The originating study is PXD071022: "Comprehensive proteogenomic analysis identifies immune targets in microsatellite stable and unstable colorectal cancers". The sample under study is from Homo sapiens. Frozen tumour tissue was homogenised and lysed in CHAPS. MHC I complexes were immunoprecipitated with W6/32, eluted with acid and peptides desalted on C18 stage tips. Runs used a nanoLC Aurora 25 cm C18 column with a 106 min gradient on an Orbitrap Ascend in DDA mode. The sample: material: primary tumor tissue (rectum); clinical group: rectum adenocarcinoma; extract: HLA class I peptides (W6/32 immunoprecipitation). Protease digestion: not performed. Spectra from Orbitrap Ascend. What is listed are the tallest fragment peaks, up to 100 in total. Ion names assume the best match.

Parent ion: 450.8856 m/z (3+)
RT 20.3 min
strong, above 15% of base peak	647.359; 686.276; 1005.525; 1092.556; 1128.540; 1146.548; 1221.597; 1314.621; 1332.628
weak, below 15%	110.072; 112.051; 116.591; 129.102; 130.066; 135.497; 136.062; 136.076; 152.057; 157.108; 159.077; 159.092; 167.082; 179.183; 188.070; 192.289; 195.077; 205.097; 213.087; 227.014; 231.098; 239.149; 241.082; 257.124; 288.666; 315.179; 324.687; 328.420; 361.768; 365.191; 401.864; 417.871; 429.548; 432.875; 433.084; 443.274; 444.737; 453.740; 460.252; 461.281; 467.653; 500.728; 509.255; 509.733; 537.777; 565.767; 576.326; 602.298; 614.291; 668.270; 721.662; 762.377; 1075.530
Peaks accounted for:
y1 +W 205.10
y4 +SRK 576.33
y4 2+ 288.67
y5 +A 647.36
y8 +SRD 1005.53
y9 +S 1092.56
y10 +E 1221.60
b9 2+ 509.73
b10 +K 1146.55
y5-H2O 2+ 315.18
y9-NH3 1075.53
y9-H2O 2+ 537.78
y10-H2O 2+ 602.30
b2-H2O 241.08
b6-H2O 686.28
b9-H2O 2+ 500.73
b10-H2O 1128.54
a2 231.10
int(AS) 159.08
int(ASRK) 443.27
W immonium 159.09
Plausible peptides: {"EESSRDASRKW": "almost certain"}
PTMs: none; Formula: C55H87N19O21; Bond coverage: 7 of 10; Order taken from the database: S4-D6, S8-R9